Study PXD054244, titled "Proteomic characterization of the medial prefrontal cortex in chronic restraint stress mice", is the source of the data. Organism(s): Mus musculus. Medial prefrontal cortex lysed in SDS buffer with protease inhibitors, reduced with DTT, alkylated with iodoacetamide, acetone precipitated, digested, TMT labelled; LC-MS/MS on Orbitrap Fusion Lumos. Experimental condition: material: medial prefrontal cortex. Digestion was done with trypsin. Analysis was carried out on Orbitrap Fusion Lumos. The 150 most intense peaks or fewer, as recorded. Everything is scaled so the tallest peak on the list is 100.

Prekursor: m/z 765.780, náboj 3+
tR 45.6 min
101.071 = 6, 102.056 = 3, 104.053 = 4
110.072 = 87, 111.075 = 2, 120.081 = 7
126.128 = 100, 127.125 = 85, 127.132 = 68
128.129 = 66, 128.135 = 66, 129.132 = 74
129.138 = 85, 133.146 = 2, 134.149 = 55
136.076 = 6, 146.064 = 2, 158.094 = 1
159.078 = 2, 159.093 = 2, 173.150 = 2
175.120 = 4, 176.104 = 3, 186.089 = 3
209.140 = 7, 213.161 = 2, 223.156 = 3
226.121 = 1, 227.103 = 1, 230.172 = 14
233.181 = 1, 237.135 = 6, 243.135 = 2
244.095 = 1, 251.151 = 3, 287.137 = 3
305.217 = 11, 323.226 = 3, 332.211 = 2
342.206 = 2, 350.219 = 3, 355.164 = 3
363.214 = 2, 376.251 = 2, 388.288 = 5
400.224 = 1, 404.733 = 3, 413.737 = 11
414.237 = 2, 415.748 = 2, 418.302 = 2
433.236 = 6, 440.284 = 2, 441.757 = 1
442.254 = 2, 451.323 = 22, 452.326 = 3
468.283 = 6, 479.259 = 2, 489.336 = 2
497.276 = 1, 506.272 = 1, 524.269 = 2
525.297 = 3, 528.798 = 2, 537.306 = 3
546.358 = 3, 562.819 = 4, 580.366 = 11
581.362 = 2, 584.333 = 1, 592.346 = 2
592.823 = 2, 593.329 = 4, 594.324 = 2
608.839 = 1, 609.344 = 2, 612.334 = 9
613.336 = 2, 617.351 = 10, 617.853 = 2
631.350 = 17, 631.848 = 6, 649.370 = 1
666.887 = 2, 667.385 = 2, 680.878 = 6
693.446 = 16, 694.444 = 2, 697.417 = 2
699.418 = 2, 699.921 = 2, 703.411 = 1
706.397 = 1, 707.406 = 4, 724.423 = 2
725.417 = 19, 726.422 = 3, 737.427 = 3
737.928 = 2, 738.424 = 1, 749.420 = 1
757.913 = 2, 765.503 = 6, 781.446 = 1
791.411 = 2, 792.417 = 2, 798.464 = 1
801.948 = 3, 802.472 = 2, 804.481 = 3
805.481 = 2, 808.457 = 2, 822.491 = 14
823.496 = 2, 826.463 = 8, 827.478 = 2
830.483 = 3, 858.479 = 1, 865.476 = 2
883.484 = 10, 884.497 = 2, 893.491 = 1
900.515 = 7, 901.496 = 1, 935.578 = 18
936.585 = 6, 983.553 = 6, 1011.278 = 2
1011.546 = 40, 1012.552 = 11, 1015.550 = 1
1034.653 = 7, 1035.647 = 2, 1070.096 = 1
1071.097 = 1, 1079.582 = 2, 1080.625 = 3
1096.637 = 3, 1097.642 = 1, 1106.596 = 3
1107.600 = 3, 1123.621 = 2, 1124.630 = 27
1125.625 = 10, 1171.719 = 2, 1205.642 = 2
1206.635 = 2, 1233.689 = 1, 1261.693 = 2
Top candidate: (+304.21)-YGSLTGQLHVIELEK(+304.21), probability 99%
Explained intensity: 84%
Backbone bonds with an ion: 14 of 14
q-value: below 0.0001
Taxon: Mus musculus
Measured neutral mass: 2294.318 Da
Peak assignments: 101.071 Imm-Q, 102.056 Imm-E, 110.072 Imm-H, 111.075 Imm-H M+1, 126.128 reporter, 127.125 reporter, 127.132 reporter, 128.129 reporter, 128.135 reporter, 129.132 reporter, 129.138 reporter, 133.146 reporter, 134.149 reporter, 136.076 Imm-Y, 158.094 GQ-CO internal, 159.078 TG internal, 186.089 GQ internal, 209.140 HV-CO internal, 213.161 VI internal, 223.156 LH-CO internal, 237.135 HV internal, 243.135 IE internal, 251.151 LH internal, 287.137 TGQ internal, 305.217 cleaved tag, 342.206 VIE internal, 350.219 LHV internal, 400.224 LTGQ internal, 440.284 a1, 451.323 y1, 452.326 y1 M+1, 468.283 b1, 525.297 b2, 580.366 y2, 584.333 a3, 594.324 b3-H2O, 612.334 b3, 613.336 b3 M+1, 631.350 b9 2+, 631.848 b9 2+ M+1, 680.878 b10 2+, 693.446 y3, 694.444 y3 M+1, 707.406 b4-H2O, 725.417 b4, 726.422 b4 M+1, 737.427 b11 2+, 737.928 b11 2+ M+1, 738.424 b11 2+ M+2, 801.948 b12 2+, 804.481 y4-H2O, 805.481 y4-H2O M+1, 808.457 b5-H2O, 822.491 y4, 823.496 y4 M+1, 826.463 b5, 858.479 b13 2+, 865.476 b6-H2O, 883.484 b6, 935.578 y5, 936.585 y5 M+1, 983.553 a7, 1011.546 b7, 1012.552 b7 M+1, 1034.653 y6, 1096.637 a8, 1097.642 a8 M+1, 1124.630 b8, 1125.625 b8 M+1, 1171.719 y7, 1233.689 a9, 1261.693 b9